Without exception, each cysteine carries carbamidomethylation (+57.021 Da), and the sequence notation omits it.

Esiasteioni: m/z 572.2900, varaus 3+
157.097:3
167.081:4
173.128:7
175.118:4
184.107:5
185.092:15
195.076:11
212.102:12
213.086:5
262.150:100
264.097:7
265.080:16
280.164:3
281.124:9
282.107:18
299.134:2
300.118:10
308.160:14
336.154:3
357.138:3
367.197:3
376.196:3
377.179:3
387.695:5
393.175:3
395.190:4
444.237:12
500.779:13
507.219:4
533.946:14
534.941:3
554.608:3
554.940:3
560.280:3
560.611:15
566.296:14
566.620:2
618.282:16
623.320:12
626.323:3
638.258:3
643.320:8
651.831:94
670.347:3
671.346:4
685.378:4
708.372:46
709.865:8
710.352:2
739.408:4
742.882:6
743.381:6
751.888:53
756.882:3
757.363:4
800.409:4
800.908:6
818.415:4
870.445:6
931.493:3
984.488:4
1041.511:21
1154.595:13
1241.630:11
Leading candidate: N[Deamidated]PSLGNMILRPGSDSR (confidence 0.95); or NPSLGNMILRPGSDSR at M+1 (confidence 0.05)
Molecular formula: C70H119N23O25S | Monoisotopic mass: 1713.8468 Da | Precursor error: +0.8 ppm | Matched intensity: 70% | Backbone bonds with an ion: 14 of 15 | Source protein: Signal-transducing adaptor protein 1 (STAP1, Q9ULZ2) | Observed mass: 1713.848 Da
Annotation (best match):
m/z 175.118: y1
m/z 185.092: a2
m/z 195.076: b2-H2O
m/z 213.086: b2
m/z 262.150: y2
m/z 282.107: b3-H2O
m/z 300.118: b3
m/z 357.138: internal PGSD
m/z 377.179: y3
m/z 387.695: y7²⁺
m/z 395.190: b4-H2O
m/z 444.237: y8²⁺
m/z 500.779: y9²⁺
m/z 533.946: y15³⁺
m/z 566.296: y10²⁺
m/z 618.282: y6
m/z 623.320: y11²⁺
m/z 626.323: b12²⁺
m/z 643.320: y12-NH3²⁺
m/z 651.831: y12²⁺
m/z 708.372: y13²⁺
m/z 742.882: y14-H2O²⁺
m/z 743.381: y14-NH3²⁺
m/z 751.888: y14²⁺
m/z 757.363: y7-NH3
m/z 800.409: y15²⁺
m/z 800.908: y15²⁺ isotope
m/z 870.445: y8-NH3

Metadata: Species: Homo sapiens. Digestion of the proteins employed trypsin. Fragmentation | HCD.